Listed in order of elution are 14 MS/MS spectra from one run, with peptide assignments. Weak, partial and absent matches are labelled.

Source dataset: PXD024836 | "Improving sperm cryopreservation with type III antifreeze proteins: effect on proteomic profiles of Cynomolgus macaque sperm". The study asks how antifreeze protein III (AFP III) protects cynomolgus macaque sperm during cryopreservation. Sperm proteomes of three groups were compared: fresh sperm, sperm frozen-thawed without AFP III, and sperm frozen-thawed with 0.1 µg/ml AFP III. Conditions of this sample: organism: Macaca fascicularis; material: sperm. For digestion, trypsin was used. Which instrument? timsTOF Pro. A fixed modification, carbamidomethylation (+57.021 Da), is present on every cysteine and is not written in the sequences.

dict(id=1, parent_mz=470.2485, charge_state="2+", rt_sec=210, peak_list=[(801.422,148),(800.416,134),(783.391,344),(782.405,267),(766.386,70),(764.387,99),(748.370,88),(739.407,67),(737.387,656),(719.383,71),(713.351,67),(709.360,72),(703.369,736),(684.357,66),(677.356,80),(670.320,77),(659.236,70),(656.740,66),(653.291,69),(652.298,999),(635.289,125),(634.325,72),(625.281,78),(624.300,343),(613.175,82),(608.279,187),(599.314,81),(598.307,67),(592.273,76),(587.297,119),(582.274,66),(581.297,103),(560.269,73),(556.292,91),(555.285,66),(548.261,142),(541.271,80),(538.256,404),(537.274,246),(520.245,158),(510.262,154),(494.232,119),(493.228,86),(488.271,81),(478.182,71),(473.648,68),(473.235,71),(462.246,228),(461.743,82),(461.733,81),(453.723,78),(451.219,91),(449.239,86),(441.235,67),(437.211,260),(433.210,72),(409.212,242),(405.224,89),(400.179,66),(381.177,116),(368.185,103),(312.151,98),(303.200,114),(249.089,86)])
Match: no peptide assigned

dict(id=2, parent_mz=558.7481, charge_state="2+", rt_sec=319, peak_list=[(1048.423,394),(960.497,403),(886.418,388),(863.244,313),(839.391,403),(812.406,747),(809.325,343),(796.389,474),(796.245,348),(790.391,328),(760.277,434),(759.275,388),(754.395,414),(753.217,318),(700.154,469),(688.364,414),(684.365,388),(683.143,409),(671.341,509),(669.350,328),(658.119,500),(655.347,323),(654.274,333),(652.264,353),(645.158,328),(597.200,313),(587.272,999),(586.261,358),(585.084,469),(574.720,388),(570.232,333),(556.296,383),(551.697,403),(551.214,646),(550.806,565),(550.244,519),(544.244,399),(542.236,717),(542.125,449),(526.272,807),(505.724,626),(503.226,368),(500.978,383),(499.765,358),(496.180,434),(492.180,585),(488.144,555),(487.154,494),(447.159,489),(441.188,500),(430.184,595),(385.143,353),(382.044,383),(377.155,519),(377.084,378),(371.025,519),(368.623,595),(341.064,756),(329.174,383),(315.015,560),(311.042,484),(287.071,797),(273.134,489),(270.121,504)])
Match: no peptide assigned

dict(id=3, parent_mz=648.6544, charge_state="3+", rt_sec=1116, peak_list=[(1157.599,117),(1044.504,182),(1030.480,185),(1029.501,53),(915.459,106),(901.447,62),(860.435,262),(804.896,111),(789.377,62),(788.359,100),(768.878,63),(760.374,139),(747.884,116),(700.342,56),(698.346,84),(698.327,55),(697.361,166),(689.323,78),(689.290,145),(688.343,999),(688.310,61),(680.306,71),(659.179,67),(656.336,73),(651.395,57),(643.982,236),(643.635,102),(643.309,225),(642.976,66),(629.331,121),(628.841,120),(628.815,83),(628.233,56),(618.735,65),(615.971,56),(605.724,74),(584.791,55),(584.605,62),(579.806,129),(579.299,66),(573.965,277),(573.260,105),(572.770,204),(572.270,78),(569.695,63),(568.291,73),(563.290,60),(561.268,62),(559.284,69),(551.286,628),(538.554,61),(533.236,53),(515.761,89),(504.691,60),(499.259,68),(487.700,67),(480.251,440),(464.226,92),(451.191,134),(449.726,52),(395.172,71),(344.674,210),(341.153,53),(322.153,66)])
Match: unknown

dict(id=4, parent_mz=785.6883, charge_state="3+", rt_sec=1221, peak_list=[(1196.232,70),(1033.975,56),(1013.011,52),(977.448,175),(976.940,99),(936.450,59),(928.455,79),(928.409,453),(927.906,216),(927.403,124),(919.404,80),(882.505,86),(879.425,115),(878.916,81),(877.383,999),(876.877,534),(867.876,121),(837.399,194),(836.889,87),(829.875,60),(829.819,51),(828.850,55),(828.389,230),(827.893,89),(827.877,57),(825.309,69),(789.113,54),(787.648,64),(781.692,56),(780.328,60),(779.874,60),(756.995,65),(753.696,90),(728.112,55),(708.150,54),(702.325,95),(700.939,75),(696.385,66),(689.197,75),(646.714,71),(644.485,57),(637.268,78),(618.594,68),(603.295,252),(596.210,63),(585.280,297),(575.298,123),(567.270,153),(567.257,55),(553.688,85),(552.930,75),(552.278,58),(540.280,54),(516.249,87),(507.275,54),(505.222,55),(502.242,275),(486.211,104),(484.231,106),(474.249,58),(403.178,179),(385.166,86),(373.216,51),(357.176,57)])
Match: not identified

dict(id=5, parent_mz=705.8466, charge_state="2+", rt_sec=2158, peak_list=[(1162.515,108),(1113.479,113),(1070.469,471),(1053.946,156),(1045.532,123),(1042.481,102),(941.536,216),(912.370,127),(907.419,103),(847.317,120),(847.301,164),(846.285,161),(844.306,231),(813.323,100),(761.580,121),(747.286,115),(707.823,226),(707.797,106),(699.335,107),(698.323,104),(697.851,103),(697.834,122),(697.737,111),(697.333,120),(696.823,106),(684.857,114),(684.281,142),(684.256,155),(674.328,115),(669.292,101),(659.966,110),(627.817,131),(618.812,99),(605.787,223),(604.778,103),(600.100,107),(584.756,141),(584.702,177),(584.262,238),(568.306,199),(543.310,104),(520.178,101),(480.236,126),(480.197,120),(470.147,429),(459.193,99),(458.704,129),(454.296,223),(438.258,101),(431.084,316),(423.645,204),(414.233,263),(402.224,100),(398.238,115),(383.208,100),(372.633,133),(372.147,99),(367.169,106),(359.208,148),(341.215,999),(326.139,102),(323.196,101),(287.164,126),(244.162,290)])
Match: none found

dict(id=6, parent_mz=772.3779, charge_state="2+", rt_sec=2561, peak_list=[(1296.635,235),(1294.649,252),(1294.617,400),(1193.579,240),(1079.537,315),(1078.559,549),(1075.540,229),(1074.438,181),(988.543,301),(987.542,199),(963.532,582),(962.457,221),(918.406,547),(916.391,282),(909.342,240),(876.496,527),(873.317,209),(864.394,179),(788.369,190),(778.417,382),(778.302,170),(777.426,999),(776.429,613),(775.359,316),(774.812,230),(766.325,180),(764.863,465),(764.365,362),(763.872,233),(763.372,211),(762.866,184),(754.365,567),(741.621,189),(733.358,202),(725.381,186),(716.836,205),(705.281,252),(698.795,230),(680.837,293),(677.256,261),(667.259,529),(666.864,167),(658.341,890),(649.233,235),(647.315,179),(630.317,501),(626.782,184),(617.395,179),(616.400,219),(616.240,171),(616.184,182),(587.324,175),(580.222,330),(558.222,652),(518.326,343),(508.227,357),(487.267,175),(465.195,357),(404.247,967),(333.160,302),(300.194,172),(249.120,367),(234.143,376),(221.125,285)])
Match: unassigned
Some peaks fit a peptide that may have been co-isolated: FTTDDSVCVLGISK, 2+, precursor 771.37. Ions: 234.143 is y2, 465.195 is b4, 580.222 is b5, 616.400 is y6, 667.259 is b6, 766.325 is b7, 776.429 is y7

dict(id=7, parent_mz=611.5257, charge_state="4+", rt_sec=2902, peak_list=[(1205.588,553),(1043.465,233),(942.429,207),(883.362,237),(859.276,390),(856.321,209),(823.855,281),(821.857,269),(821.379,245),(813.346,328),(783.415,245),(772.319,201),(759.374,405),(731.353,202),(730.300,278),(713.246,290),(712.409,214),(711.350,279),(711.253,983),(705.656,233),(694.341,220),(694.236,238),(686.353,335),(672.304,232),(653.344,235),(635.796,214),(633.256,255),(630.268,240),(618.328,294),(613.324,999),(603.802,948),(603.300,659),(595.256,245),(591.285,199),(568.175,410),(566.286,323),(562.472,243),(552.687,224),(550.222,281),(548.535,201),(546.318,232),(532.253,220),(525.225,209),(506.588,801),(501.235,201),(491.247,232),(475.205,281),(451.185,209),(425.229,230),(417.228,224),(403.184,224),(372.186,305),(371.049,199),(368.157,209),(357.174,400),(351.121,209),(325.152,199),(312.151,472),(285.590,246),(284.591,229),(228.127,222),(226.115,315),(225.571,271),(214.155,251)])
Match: no reliable match

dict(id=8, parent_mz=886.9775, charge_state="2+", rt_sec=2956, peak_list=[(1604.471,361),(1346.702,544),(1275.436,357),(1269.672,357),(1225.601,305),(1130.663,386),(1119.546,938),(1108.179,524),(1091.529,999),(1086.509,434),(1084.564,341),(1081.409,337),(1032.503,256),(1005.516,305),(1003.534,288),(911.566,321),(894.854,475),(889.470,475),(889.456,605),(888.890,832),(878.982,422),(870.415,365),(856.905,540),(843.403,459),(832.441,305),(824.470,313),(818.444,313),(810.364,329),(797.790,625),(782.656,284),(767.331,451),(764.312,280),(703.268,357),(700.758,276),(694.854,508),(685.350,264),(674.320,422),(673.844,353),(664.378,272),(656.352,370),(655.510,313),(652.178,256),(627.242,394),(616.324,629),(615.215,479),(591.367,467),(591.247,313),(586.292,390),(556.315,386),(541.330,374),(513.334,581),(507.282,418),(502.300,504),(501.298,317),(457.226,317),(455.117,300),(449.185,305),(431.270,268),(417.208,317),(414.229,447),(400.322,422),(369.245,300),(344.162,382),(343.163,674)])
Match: no confident match

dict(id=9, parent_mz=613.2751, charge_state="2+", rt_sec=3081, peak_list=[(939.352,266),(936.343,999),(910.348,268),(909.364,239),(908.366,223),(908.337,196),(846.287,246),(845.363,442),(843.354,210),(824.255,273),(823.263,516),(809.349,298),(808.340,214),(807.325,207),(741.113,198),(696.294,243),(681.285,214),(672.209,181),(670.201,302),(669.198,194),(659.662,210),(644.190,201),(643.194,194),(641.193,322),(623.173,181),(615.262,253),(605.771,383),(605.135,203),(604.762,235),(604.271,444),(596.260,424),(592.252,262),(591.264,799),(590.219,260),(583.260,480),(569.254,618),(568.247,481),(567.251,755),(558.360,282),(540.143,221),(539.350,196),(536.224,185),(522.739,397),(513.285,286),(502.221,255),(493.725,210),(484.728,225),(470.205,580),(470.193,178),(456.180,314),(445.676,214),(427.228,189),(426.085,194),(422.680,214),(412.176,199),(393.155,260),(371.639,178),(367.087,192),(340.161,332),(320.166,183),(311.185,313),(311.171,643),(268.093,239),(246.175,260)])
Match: unidentified

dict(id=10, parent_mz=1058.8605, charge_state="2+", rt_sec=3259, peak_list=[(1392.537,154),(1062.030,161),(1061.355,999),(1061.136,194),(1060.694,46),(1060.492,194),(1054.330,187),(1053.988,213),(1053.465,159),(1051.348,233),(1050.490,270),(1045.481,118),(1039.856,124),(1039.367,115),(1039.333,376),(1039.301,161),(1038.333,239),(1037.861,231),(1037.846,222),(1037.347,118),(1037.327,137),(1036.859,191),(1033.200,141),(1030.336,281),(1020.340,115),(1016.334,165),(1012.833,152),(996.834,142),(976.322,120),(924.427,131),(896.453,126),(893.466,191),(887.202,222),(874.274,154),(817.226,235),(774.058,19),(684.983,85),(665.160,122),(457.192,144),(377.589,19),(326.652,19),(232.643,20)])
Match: no reliable match

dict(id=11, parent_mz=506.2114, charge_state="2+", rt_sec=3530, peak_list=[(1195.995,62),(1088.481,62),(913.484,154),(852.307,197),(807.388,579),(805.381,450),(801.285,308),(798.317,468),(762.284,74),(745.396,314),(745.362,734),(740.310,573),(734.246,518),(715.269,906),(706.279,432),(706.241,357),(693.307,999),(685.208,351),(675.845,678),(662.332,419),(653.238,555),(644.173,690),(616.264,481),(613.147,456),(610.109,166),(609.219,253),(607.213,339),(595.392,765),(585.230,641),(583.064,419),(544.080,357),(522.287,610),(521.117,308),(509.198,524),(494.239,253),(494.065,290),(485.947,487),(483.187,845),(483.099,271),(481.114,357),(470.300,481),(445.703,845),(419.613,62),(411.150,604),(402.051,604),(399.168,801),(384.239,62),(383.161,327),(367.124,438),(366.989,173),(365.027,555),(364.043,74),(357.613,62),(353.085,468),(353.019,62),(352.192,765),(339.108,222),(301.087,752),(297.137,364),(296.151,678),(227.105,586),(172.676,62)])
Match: none found

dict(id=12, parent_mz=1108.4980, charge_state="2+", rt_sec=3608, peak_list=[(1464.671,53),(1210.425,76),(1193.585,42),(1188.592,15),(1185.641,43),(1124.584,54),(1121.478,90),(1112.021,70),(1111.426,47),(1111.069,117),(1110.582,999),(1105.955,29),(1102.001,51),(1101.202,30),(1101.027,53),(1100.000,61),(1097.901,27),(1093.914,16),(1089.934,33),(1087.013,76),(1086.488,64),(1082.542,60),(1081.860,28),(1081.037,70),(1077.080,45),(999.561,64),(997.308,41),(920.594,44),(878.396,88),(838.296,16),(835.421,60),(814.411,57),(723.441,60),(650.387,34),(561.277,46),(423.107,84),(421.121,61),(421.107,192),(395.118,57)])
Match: unknown

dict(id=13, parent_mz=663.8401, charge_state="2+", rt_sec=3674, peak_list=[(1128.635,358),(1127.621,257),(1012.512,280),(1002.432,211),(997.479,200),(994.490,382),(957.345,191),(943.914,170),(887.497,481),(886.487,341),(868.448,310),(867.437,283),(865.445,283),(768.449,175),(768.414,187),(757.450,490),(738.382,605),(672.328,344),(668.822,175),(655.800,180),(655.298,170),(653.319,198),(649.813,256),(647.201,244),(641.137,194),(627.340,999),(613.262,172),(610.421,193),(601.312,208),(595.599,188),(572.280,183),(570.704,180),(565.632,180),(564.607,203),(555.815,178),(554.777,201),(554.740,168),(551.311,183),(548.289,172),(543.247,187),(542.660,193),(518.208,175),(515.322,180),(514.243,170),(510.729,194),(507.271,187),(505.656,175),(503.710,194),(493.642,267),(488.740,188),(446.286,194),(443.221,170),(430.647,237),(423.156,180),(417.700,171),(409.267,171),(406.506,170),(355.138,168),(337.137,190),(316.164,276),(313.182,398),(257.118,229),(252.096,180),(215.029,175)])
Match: not identified

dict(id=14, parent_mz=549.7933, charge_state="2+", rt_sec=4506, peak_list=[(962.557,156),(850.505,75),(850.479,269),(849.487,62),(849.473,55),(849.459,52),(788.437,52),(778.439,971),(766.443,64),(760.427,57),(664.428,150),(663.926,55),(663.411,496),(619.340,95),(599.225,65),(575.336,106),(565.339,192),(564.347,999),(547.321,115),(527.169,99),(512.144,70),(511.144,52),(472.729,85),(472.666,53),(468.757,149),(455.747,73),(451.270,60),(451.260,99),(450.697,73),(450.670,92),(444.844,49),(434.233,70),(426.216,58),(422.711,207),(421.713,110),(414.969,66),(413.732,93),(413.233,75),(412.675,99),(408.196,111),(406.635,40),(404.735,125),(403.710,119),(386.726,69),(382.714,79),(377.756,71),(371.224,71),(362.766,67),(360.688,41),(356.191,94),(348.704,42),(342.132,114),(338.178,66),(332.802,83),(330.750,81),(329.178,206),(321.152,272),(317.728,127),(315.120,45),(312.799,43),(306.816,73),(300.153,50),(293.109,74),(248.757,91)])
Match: unidentified